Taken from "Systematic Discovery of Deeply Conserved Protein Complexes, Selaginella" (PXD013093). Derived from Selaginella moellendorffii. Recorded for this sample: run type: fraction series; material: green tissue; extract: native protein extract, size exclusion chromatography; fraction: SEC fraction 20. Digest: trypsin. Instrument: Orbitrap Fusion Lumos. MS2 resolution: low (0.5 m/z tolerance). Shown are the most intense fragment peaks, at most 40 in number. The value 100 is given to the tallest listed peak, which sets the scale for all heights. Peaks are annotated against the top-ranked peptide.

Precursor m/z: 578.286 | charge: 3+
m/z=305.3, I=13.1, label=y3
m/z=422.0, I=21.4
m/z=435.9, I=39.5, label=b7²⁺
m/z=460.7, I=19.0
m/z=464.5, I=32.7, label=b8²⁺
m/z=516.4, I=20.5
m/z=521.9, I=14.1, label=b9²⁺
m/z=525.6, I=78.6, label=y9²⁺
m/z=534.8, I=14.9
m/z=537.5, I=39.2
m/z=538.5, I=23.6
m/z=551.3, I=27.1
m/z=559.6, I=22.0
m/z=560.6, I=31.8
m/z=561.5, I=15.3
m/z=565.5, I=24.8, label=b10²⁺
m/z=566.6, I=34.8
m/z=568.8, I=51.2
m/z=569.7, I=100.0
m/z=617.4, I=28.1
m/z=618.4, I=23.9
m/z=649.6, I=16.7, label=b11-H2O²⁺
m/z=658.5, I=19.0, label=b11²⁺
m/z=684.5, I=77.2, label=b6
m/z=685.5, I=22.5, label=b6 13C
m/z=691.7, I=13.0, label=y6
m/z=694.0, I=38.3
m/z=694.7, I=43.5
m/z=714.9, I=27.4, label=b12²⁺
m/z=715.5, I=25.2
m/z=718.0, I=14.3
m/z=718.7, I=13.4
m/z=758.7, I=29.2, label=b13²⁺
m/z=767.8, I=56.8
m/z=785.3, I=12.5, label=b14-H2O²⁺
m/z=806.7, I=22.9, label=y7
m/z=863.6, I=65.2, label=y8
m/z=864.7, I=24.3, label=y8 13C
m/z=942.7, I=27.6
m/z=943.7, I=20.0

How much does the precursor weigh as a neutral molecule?
1731.836 Da, i.e. (m/z − 1.00728) × 3.

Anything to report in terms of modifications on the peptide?
None to report.

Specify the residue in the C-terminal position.
Lysine, i.e. K.

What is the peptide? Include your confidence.
  NHGIYVWGDSWISAK: near certain, 99%

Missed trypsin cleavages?
No site was missed.

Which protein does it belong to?
Probable bifunctional methylthioribulose-1-phosphate dehydratase/enolase-phosphatase E1 (SELMODRAFT_187281, D8TC57), residues 189 to 203; it is shared, with other genes numbering 1.